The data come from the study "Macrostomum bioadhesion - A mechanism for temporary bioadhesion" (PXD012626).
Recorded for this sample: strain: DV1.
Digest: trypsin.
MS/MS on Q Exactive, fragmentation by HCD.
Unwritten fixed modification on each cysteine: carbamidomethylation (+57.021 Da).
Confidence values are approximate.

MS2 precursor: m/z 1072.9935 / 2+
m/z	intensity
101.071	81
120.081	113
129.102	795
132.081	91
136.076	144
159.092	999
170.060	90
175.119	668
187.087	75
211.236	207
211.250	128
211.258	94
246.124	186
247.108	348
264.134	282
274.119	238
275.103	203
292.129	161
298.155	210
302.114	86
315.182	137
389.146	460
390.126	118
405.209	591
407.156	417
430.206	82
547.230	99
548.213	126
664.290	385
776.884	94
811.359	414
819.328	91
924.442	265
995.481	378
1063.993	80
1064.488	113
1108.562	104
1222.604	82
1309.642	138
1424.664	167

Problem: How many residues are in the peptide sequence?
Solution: Length: 18 residues.

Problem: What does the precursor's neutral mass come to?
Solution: 2143.972 Da, where the mass equals 2 times (m/z − 1.00728).

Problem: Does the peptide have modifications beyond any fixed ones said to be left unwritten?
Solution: No, there is none to report.

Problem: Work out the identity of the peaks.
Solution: a_1 at 101.071, Imm-F at 120.081, Imm-Y at 136.076, Imm-W at 159.092, y_1 at 175.119, a_2 at 264.134, b_2-18 at 274.119, b_2-17 at 275.103, b_2 at 292.129, int. DW at 302.114, int. WK at 315.182, b_3-18 at 389.146, b_3-17 at 390.126, y_3 at 405.209, b_3 at 407.156, int. DWK at 430.206, y_6 at 664.290, y_14^2 at 776.884, y_7 at 811.359, b_6-17 at 819.328, y_8 at 924.442, y_9 at 995.481, precursor-18^2 at 1063.993, precursor-17^2 at 1064.488, y_10 at 1108.562, y_11 at 1222.604, y_12 at 1309.642, y_13 at 1424.664

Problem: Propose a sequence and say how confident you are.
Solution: QYDWKDSNLALFGSDTER (confident, 99%)

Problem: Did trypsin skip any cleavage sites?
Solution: 1, namely after K5.

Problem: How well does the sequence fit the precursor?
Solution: The calculated m/z is 1072.9978, so the error is -4.0 ppm.

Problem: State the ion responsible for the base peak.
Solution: m/z 159.092 corresponds to Imm-W, i.e. the immonium ion of tryptophan.

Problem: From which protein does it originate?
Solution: Gelsolin (A0A1I8GIF7), residues 6 to 23 (not unique: other genes encoding it, 1).